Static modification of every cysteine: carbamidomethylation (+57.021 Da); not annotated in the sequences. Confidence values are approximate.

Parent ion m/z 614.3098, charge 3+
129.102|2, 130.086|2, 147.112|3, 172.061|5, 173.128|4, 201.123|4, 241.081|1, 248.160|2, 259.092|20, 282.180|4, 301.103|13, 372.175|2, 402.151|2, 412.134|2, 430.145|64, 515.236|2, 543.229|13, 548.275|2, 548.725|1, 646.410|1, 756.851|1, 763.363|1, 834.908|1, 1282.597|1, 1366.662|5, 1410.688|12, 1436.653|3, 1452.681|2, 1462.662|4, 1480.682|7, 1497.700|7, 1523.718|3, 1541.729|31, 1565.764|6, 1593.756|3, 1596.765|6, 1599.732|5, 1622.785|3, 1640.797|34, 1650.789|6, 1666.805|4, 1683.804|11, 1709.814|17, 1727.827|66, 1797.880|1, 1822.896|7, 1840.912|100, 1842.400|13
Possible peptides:
- ISVMGGEQAANVLATITK with a calcium ion in place of two protons (+37.947 Da); the site is not settled (confidence 0.40)
- another sequence or form (confidence 0.60)
Precursor neutral mass: 1839.908 Da
Matched peaks: 129.102 y1-H2O, 130.086 y1-NH3, 147.112 y1, 173.128 a2, 201.123 b2, 248.160 y2, 282.180 b3-H2O, 646.410 y6, 1410.688 y14, 1452.681 a15, 1462.662 b15-H2O, 1480.682 b15, 1523.718 y15-H2O, 1541.729 y15, 1565.764 a16, 1593.756 b16, 1622.785 y16-H2O, 1640.797 y16, 1709.814 y17-H2O, 1727.827 y17, 1840.912 precursor

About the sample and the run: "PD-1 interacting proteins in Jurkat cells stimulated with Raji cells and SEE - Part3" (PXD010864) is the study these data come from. The sample derives from Homo sapiens. Jurkat-Raji cell pellets lysed in n-dodecyl-beta-maltoside buffer; PD-1-OST complexes purified on Strep-Tactin Sepharose and eluted with D-biotin; trypsin digestion; Orbitrap Fusion Lumos DDA with HCD for spectral library, quantification by SWATH-MS. The sample: strain: Jurkat T cells with Raji B cells; material: cell lysate; extract: Strep-Tactin affinity purification of PD-1 complexes. The protease here was trypsin. For these measurements the instrument was Orbitrap Fusion Lumos. Multiply charged fragments may be listed at their singly charged m/z, since the data were charge-deconvoluted.